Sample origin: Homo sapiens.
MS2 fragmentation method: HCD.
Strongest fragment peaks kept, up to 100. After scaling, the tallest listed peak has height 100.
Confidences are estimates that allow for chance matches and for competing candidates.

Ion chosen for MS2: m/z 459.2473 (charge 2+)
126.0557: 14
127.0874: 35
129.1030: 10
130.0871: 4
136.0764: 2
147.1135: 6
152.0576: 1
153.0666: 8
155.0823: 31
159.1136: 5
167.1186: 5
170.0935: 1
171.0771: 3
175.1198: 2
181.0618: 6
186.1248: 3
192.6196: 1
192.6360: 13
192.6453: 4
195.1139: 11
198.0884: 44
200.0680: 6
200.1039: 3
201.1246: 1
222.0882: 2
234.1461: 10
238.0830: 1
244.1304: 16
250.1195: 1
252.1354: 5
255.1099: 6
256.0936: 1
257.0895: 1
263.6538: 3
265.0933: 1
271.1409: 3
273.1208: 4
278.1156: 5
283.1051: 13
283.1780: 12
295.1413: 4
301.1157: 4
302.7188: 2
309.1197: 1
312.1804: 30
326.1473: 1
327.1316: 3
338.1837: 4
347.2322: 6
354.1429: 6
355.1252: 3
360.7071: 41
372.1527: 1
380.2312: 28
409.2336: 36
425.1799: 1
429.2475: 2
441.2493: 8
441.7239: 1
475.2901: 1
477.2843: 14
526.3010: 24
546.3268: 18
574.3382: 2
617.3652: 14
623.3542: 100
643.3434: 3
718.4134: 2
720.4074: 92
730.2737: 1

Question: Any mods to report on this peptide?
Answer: Yes - carbamylation on the N-terminus.

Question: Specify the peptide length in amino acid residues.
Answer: 9 amino acid residues.

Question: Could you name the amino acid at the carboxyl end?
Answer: Lysine [K].

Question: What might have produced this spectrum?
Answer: (carb)-GPPPPGQPK
Confidence: 0.99

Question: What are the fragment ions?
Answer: 127.09 is internal PG-CO, 129.10 is y_1-H2O, 130.09 is y_1-NH3, 147.11 is y_1, 155.08 is internal PG, 167.12 is internal PP-CO, 170.09 is a_2, 195.11 is internal PP, 198.09 is b_2, 252.14 is internal PPG, 263.65 is y_5^2+, 295.14 is b_3, 312.18 is y_6^2+, 360.71 is y_7^2+, 409.23 is y_8^2+, 429.25 is y_4, 526.30 is y_5, 623.35 is y_6, 720.41 is y_7

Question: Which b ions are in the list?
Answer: b2 and b3.

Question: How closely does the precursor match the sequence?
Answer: Theory gives m/z 459.2456; the error is then +3.7 ppm.